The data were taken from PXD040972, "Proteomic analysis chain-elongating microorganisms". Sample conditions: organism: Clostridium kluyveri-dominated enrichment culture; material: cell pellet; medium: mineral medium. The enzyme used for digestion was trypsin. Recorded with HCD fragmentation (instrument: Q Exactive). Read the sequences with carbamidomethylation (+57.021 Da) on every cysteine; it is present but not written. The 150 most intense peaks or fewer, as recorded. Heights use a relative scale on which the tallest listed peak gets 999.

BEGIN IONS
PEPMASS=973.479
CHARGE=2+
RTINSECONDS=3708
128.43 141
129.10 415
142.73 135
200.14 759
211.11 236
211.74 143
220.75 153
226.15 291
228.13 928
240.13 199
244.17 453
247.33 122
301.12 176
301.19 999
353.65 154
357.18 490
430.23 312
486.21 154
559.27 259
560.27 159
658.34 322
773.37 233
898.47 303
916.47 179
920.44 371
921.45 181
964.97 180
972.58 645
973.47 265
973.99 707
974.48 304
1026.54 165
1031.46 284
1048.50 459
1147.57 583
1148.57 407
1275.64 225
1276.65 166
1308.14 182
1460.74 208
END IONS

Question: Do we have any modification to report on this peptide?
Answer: None to report.

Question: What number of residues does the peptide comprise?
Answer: A total of 17 residues.

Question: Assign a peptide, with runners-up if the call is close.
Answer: NLEEGQKVQFDVEEGPK - almost certain

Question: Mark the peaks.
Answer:
- y3, 301.19
- b2, 228.13
- a2, 200.14
- y10, 1147.57
- b3, 357.18
- y9, 1048.50
- y2, 244.17
- y1-H2O, 129.10
- y10 isotope, 1148.57
- y8, 920.44
- y6, 658.34
- y4, 430.23
- b8, 898.47
- y2-H2O, 226.15
- y9-NH3, 1031.46
- y5, 559.27
- b2-NH3, 211.11
- y7, 773.37
- y11, 1275.64
- y13, 1460.74
- y8 isotope, 921.45
- parent-NH3++, 964.97
- y16++, 916.47
- y11 isotope, 1276.65
- b9, 1026.54
- y5 isotope, 560.27
- b4, 486.21

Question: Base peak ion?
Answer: The identity of the m/z 301.19 peak is y3: the last 3 residues (GPK), charge 1+.

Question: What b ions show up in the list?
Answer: b2, b3, b4, b8 and b9.

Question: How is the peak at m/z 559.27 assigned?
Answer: For m/z 559.27, the assignment is y5: the last 5 residues (EEGPK), charge 1+.

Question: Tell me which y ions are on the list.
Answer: y2, y3, y4, y5, y6, y7, y8, y9, y10, y11, y13 and y16.